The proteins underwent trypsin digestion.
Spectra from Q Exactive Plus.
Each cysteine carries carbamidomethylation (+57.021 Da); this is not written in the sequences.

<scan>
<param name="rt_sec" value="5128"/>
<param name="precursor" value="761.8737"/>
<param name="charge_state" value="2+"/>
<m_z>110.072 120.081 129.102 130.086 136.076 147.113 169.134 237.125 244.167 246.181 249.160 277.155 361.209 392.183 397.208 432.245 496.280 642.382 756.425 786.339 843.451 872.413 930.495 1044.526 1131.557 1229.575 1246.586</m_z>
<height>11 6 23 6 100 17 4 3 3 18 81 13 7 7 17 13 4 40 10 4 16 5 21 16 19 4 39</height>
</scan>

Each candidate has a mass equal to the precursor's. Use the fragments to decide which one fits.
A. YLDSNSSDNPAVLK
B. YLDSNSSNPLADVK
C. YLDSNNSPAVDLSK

Candidate B.

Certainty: 99%
Matched peaks: 147.113: y1, 246.181: y2, 361.209: y3, 432.245: y4, 642.382: y6, 756.425: y7, 843.451: y8, 930.495: y9, 1044.526: y10, 1131.557: y11, 1246.586: y12, 277.155: b2, 392.183: b3, 129.102: y1-H2O, 130.086: y1-NH3, 1229.575: y12-NH3, 249.160: a2, 397.208: int. PLAD, 496.280: int. PLADV, 136.076: imm(Y)